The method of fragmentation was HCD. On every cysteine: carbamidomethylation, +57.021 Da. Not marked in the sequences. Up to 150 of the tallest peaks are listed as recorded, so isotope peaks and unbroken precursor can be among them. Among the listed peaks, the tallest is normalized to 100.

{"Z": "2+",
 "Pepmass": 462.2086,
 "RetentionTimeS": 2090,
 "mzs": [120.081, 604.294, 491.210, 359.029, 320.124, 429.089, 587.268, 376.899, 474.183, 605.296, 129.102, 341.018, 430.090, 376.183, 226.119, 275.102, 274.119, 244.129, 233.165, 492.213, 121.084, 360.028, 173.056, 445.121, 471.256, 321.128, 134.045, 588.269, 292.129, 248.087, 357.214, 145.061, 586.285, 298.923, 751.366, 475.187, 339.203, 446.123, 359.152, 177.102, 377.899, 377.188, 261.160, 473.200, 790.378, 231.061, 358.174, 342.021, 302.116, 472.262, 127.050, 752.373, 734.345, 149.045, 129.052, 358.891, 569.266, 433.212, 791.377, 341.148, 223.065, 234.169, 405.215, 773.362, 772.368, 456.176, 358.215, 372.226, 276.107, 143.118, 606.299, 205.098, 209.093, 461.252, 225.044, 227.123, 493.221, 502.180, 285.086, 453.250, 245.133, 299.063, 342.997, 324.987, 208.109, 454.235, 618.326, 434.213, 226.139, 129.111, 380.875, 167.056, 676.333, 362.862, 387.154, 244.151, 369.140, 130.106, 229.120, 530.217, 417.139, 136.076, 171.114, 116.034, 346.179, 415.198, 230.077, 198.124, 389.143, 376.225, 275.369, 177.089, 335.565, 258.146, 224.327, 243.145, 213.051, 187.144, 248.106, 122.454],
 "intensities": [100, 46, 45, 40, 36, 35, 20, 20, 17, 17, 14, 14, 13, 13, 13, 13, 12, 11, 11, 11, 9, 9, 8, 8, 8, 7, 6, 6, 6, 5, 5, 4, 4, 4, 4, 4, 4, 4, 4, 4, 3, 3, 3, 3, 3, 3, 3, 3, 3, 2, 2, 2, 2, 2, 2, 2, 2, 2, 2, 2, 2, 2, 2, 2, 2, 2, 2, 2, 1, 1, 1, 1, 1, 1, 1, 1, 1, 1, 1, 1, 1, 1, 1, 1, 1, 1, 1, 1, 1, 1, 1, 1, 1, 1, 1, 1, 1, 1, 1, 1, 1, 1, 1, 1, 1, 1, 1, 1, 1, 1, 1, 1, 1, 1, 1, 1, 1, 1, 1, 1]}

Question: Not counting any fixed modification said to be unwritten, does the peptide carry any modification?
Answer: No, none.

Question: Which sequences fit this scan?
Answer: DGFIDKND, secure

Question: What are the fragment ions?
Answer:
120.081	Imm-F
604.294	y_5
491.210	y_4
320.124	b_3
587.268	y_5-NH3
474.183	y_4-NH3
605.296	y_5+i
376.183	y_3
244.129	int DK
233.165	int FI-CO
492.213	y_4+i
121.084	Imm-F+i
173.056	b_2
471.256	int IDKN
321.128	b_3+i
134.045	y_1
588.269	y_5-NH3+i
292.129	a_3
248.087	y_2
357.214	int IDK
145.061	a_2
586.285	y_5-H2O
751.366	y_6
475.187	y_4-NH3+i
359.152	y_3-NH3
177.102	int GF-CO
377.188	y_3+i
261.160	int FI
473.200	y_4-H2O
790.378	b_7
231.061	y_2-NH3
358.174	y_3-H2O
302.116	b_3-H2O
472.262	int IDKN+i
752.373	y_6+i
433.212	b_4
791.377	b_7+i
234.169	int FI-CO+i
405.215	a_4
772.368	b_7-H2O
358.215	int IDK+i
606.299	y_5+2i
205.098	int GF
493.221	y_4+2i
245.133	int DK+i
434.213	b_4+i
676.333	b_6
229.120	int ID
116.034	y_1-H2O
415.198	b_4-H2O
230.077	y_2-H2O
243.145	int KN

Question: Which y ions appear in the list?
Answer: y1, y2, y3, y4, y5 and y6.

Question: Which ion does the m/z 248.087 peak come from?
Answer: The peak at m/z 248.087 belongs to y_2, i.e. the last 2 residues (ND), charge 1+.